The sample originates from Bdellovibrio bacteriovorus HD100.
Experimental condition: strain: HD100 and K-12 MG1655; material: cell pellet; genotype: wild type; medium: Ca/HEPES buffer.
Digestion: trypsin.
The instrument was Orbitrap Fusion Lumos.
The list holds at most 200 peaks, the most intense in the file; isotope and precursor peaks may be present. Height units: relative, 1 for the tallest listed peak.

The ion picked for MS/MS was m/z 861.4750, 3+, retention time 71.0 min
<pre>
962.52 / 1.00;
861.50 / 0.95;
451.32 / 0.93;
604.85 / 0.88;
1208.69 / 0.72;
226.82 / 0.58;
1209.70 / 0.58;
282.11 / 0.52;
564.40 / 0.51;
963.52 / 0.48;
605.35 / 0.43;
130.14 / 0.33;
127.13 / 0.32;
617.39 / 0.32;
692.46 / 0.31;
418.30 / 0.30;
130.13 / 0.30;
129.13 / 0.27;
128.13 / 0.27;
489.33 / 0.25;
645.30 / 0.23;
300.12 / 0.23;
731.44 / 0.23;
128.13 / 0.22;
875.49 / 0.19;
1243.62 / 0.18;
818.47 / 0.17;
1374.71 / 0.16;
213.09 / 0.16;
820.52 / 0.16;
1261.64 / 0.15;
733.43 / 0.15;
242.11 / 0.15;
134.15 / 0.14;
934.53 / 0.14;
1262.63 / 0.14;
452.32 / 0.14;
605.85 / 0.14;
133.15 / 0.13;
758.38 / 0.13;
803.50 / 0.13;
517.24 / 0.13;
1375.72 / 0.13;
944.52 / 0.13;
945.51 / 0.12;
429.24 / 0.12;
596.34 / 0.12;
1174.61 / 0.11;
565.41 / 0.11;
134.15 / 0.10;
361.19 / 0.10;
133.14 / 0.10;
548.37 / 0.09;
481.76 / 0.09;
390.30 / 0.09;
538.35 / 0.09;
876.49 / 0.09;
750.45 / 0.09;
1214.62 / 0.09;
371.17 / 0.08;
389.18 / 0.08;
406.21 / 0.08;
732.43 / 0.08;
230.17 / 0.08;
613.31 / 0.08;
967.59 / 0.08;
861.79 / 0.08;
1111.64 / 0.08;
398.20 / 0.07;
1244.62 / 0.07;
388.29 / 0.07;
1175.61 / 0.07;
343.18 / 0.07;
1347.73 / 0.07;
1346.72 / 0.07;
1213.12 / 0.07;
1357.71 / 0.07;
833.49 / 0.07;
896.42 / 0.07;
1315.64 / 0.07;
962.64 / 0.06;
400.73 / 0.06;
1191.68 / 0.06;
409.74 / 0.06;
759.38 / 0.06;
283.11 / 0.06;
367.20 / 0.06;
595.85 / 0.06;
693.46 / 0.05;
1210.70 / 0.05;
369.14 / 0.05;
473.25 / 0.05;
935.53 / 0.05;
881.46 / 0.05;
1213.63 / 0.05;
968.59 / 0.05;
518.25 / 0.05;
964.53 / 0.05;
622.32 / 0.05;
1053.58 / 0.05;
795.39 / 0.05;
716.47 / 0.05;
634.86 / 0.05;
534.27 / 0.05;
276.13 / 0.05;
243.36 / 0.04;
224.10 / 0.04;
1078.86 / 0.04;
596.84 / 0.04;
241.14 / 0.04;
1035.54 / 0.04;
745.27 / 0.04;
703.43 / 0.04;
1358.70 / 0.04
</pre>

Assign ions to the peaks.
451.32 [y1] | 564.40 [y2] | 692.46 [y3] | 820.52 [y4] | 967.59 [y5] | 1111.64 [y7] | 1208.69 [y8] | 604.85 [y8++] | 418.30 [b1] | 489.33 [b2] | 617.39 [b3] | 731.44 [b4] | 818.47 [b5] | 875.49 [b6] | 962.52 [b7] | 1174.61 [b9] | 1261.64 [b10] | 1374.71 [b11] | 803.50 [y4-NH3] | 1191.68 [y8-NH3] | 595.85 [y8-H2O++] | 596.34 [y8-NH3++] | 944.52 [b7-H2O] | 945.51 [b7-NH3] | 1243.62 [b10-H2O] | 390.30 [a1] | 934.53 [a7] | 1346.72 [a11] | 213.09 [internal PD] | 224.10 [internal GSP-H2O] | 242.11 [internal GSP] | 276.13 [internal FQ] | 282.11 [internal SPD-H2O] | 300.12 [internal SPD] | 389.18 [internal PGSF] | 517.24 [internal PGSFQ] | 645.30 [internal PGSFQQ] | 127.13 [reporter ion] | 128.13 [reporter ion] | 128.13 [reporter ion] | 129.13 [reporter ion] | 130.13 [reporter ion] | 130.14 [reporter ion] | 133.14 [reporter ion] | 133.15 [reporter ion] | 134.15 [reporter ion] | 134.15 [reporter ion] | 283.11 [internal SPD-H2O iso1] | 452.32 [y1 iso1] | 518.25 [internal PGSFQ iso1] | 565.41 [y2 iso1] | 596.84 [y8-NH3++ iso1] | 605.35 [y8++ iso1] | 605.85 [y8++ iso2] | 693.46 [y3 iso1] | 876.49 [b6 iso1] | 935.53 [a7 iso1] | 963.52 [b7 iso1] | 964.53 [b7 iso2] | 968.59 [y5 iso1] | 1175.61 [b9 iso1] | 1209.70 [y8 iso1] | 1210.70 [y8 iso2] | 1244.62 [b10-H2O iso1] | 1262.63 [b10 iso1] | 1347.73 [a11 iso1] | 1375.72 [b11 iso1]

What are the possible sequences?
[+304.2071]-LAQNSGSPDSIPGSFQQIK[+304.2071], probability 99%